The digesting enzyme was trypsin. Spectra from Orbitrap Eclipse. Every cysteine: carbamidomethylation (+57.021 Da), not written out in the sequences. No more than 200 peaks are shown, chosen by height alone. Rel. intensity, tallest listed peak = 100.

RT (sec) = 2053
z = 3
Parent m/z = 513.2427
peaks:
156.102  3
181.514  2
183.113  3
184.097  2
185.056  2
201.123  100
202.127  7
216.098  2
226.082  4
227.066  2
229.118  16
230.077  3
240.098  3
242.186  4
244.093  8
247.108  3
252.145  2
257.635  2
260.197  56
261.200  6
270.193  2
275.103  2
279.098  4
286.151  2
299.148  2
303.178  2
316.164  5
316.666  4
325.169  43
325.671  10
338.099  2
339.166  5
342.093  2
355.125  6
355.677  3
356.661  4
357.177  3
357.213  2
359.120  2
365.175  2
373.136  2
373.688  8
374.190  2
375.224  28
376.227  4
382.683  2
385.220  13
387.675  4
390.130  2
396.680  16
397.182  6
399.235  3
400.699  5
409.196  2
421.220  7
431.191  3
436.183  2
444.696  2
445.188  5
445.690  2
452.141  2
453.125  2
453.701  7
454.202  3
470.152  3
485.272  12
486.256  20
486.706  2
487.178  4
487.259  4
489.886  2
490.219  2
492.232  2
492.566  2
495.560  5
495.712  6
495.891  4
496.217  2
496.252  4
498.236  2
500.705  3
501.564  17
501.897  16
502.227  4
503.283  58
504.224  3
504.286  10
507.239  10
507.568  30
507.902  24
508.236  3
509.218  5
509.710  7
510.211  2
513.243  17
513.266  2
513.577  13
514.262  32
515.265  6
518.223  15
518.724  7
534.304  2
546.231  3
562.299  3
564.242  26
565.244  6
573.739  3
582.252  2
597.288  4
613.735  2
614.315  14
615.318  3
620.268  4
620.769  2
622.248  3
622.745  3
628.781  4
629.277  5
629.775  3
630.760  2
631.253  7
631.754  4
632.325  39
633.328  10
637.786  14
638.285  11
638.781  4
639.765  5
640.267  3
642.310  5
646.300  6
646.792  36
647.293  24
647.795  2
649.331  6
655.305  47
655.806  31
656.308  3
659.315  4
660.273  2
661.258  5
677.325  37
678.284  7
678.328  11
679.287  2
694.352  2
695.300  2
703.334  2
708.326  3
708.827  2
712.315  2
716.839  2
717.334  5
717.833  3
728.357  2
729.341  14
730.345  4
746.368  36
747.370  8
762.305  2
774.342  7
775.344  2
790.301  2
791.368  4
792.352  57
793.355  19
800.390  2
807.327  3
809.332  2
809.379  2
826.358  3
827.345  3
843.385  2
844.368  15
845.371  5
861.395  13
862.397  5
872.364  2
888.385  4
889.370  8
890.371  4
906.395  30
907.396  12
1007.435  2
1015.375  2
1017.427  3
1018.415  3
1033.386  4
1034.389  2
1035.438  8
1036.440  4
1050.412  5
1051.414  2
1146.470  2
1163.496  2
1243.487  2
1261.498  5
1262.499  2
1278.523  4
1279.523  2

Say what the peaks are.
y2 = 260.197 | y3 = 375.224 | y4 = 503.283 | y4++ = 252.145 | y5 = 632.325 | y6 = 746.368 | y6++ = 373.688 | y7 = 861.395 | y10++ = 655.305 | b2 = 229.118 | b3 = 385.220 | b4++ = 257.635 | b5 = 677.325 | b5++ = 339.166 | b6 = 792.352 | b6++ = 396.680 | b7 = 906.395 | b7++ = 453.701 | b8 = 1035.438 | b8++ = 518.223 | b9 = 1163.496 | b9++ = 582.252 | b10 = 1278.523 | b10++ = 639.765 | y2-H2O = 242.186 | y3-H2O = 357.213 | y4-H2O = 485.272 | y4-NH3 = 486.256 | y5-H2O = 614.315 | y6-H2O = 728.357 | y6-NH3 = 729.341 | y6-NH3++ = 365.175 | y7-H2O = 843.385 | y7-NH3 = 844.368 | y8-NH3 = 1007.435 | y8-NH3++ = 504.224 | y10-H2O++ = 646.300 | y10-NH3++ = 646.792 | y11-NH3++ = 703.334 | b4-H2O = 496.252 | b5-H2O = 659.315 | b6-H2O = 774.342 | b6-H2O++ = 387.675 | b7-H2O = 888.385 | b7-NH3 = 889.370 | b7-H2O++ = 444.696 | b7-NH3++ = 445.188 | b8-H2O = 1017.427 | b8-NH3 = 1018.415 | b8-H2O++ = 509.218 | b8-NH3++ = 509.710 | b9-NH3 = 1146.470 | b9-NH3++ = 573.739 | b10-NH3 = 1261.498 | b10-H2O++ = 630.760 | b10-NH3++ = 631.253 | a2 = 201.123 | a5 = 649.331 | p-H2O+++ = 507.239 | p-NH3+++ = 507.568 | p+++ = 513.243 | NE-CO internal = 216.098 | NE-H2O internal = 226.082 | DN internal = 230.077 | NE internal = 244.093 | IR internal = 270.193 | YD internal = 279.098 | RE internal = 286.151 | EQD-H2O internal = 355.125 | QDL internal = 357.177 | DNE internal = 359.120 | EQD internal = 373.136 | IRE internal = 399.235 | DNEQ internal = 487.178 | IREY internal = 562.299 | REYD internal = 564.242 | a2 13C = 202.127 | y2 13C = 261.200 | y6++ 13C = 374.190 | y3 13C = 376.227 | b6++ 13C = 397.182 | b7-NH3++ 13C = 445.690 | b7++ 13C = 454.202 | y4-NH3 13C = 487.259 | y4 13C = 504.286 | p-NH3+++ 13C = 507.902 | p-NH3+++ 13C2 = 508.236 | b8-NH3++ 13C = 510.211 | p+++ 13C = 513.577 | b8++ 13C = 518.724 | REYD internal 13C = 565.244 | y5-H2O 13C = 615.318 | b10-NH3++ 13C = 631.754 | y5 13C = 633.328 | b10++ 13C = 640.267 | y10-NH3++ 13C = 647.293 | y10-NH3++ 13C2 = 647.795 | y10++ 13C = 655.806 | y10++ 13C2 = 656.308 | b5 13C = 678.328 | y6-NH3 13C = 730.345 | y6 13C = 747.370 | b6-H2O 13C = 775.344 | b6 13C = 793.355 | y7-NH3 13C = 845.371 | y7 13C = 862.397 | b7-NH3 13C = 890.371 | b7 13C = 907.396 | b8 13C = 1036.440 | b10-NH3 13C = 1262.499 | b10 13C = 1279.523

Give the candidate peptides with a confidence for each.
#1 DIREYDNEQDLK - confident

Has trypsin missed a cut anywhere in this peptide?
Missed after R3; count 1.